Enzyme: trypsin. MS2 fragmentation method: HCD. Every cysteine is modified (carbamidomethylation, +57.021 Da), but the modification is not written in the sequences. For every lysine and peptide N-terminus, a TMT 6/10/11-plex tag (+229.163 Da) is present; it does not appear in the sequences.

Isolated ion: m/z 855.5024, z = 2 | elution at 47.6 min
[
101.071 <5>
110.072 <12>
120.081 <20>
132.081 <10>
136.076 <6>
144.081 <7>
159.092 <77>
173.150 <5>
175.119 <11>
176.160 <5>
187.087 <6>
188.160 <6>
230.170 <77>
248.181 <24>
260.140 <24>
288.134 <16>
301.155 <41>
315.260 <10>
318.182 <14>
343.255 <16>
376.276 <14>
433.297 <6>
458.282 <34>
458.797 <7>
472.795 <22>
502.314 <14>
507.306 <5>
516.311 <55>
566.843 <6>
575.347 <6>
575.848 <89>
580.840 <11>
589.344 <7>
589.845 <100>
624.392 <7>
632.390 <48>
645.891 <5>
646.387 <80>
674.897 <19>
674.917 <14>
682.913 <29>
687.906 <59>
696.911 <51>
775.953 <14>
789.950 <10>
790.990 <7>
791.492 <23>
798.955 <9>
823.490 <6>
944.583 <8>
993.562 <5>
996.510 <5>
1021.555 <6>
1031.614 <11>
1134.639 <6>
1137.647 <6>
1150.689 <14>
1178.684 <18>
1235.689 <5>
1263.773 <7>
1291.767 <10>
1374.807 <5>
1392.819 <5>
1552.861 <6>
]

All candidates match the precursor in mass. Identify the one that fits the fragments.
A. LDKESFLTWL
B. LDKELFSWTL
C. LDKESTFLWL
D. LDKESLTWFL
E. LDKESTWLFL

A, sequence LDKESFLTWL. Ion types: b and y; matched: 13 for A, 6 for B, 10 for C, 6 for D and 7 for E.

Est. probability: 0.99
Annotated peaks: 589.85 = b6^2+, 646.39 = b7^2+, 230.17 = intact tag, 159.09 = immonium W, 687.91 = b8-H2O^2+, 516.31 = b5^2+, 696.91 = b8^2+, 458.28 = b2, 260.14 = TW-CO internal, 120.08 = immonium F, 1178.68 = b6, 288.13 = TW internal, 343.26 = b1, 318.18 = y2, 1150.69 = a6, 1031.61 = b5, 580.84 = b6-H2O^2+, 315.26 = a1, 1291.77 = b7, 789.95 = b9^2+, 944.58 = b4, 1263.77 = a7, 1374.81 = b8-H2O, 1235.69 = y8-NH3, 507.31 = b5-H2O^2+, 1392.82 = b8